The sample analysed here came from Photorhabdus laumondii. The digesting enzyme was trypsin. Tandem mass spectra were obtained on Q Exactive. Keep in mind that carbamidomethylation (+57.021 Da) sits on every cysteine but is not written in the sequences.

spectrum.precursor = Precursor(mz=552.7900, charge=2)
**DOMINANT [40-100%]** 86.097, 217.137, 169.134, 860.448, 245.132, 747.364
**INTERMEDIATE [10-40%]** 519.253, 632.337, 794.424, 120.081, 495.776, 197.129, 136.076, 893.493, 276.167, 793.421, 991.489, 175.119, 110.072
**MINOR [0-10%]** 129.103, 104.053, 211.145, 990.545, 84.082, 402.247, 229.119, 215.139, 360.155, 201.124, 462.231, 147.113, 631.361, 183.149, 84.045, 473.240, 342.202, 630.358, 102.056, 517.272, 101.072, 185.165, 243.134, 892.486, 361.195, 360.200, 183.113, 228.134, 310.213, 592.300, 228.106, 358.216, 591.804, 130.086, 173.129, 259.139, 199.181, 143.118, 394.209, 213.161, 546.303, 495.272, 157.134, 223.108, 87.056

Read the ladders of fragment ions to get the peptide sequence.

Precursor m/z 552.7900, charge 2+, neutral mass 1103.565 Da.

From a start of water plus a proton (19.018), the y ions read from the C-terminal end:
y1 175.119: +156.101 = R
y2 276.167: +101.048 = T
y(n) 462.231: +186.064 = maybe W, or A + D, or E + G; order not shown
y(n) 519.253: +57.022 = G
y(n) 632.337: +113.084 = L/I
y(n) 747.364: +115.027 = D
y(n) 860.448: +113.084 = L/I
y(n) 991.489: +131.041 = M
Gap from the last y ion to MH+: 113.08 = L/I

The b-ion series, read from the N-terminus, with a start of 1.007 (one proton):
b2 245.132: +244.125 = maybe F + P, or L/I + M; order not shown
b3 358.216: +113.084 = L/I
b4 473.240: +115.024 = D

Reading, N- to C-terminus: LMLDLG(186.064 Da)TR (unresolved stretches are given as masses). Any L could be I.

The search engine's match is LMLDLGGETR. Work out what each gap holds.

The gap of 186.064 is GE, calculated 186.064.
Calculated mass 1103.564 Da; observed 1103.565 Da.

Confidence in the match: 99%
Ion assignments: immonium E-H2O (84.045); immonium L/I (86.097); immonium E (102.056); immonium M (104.053); y1+ (175.119); internal-LD-CO (201.124); a2+ (217.137); internal-LGG (228.134); internal-LD (229.119); b2+ (245.132); y2-NH3+ (259.139); y2+ (276.167); internal-LDL (342.202); b3+ (358.216); internal-MLD (360.155); y4+ (462.231); b4+ (473.240); y5+ (519.253); y6+ (632.337); y7+ (747.364); y8+ (860.448); y9+ (991.489)
Likely interfering peptide: IPVYLDGGIR [z=2] - b2+ (211.145); b3+ (310.213); y4+ (402.247); y5+ (517.272); y6+ (630.358); y7+ (793.421); y8+ (892.486)